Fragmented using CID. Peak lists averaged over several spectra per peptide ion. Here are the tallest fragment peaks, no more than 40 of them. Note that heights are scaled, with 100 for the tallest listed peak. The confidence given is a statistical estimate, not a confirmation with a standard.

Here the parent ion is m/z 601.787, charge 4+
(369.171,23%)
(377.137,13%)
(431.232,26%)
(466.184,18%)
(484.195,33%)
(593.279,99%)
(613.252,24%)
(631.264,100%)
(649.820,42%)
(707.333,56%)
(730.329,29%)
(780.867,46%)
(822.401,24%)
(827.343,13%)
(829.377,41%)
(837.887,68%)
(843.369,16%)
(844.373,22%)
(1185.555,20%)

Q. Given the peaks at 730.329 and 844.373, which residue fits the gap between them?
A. The separation is 114.044, consistent with asparagine (N) at residue mass 114.043.

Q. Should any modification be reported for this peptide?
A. No, none.

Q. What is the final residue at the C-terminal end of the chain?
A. Lysine, written K.

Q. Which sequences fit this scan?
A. GPVDDFVNFDLPEHYIDHFK (0.98)

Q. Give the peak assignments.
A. 431.232: y3, 822.401: y6, 1185.555: y9, 593.279: y9++, 649.820: y10++, 707.333: y11++, 780.867: y12++, 837.887: y13++, 369.171: b4, 484.195: b5, 631.264: b6, 730.329: b7, 844.373: b8, 829.377: y13-NH3++, 466.184: b5-H2O, 613.252: b6-H2O, 827.343: b8-NH3, 377.137: int(NFD)

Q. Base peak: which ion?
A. The signal at m/z 631.264 is annotated b6: the first 6 residues (GPVDDF), charge 1+.

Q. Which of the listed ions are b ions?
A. b4, b5, b6, b7 and b8.